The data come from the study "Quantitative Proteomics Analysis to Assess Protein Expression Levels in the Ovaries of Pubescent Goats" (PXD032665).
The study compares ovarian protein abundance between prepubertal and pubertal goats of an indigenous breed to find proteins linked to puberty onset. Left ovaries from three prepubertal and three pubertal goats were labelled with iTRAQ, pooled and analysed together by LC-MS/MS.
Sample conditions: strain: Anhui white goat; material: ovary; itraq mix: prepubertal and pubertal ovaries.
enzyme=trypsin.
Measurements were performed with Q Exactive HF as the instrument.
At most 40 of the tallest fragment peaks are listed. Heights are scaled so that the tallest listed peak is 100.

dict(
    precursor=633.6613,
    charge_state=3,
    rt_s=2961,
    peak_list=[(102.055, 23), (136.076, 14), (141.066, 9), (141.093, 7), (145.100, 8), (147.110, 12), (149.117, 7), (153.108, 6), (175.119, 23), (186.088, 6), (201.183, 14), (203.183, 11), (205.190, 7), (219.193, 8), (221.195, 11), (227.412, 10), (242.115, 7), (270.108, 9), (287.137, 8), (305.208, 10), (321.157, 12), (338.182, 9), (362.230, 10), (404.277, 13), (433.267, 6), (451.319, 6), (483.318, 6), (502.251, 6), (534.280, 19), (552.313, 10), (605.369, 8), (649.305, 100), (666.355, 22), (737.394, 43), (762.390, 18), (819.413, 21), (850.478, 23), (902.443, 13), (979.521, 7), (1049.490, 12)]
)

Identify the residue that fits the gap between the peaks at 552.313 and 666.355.
The difference is 114.042, which corresponds to asparagine (N), residue mass 114.043.

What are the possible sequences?
[+304.2054]-GGDDLGTEIANTLYR, confident, 99%

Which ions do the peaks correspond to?
imm. E at 102.055, imm. Y at 136.076, y1 at 175.119, internal-AN at 186.088, internal-ANT at 287.137, y2-NH3 at 321.157, y2 at 338.182, b1 at 362.230, b3 at 534.280, y4 at 552.313, b4 at 649.305, y5 at 666.355, y6 at 737.394, b5 at 762.390, b6 at 819.413, y7 at 850.478, b7-H2O at 902.443, y8 at 979.521, b8 at 1049.490

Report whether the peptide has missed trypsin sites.
There are none.

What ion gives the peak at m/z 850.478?
Peak m/z 850.478 -> y7: the last 7 residues (IANTLYR), charge 1+.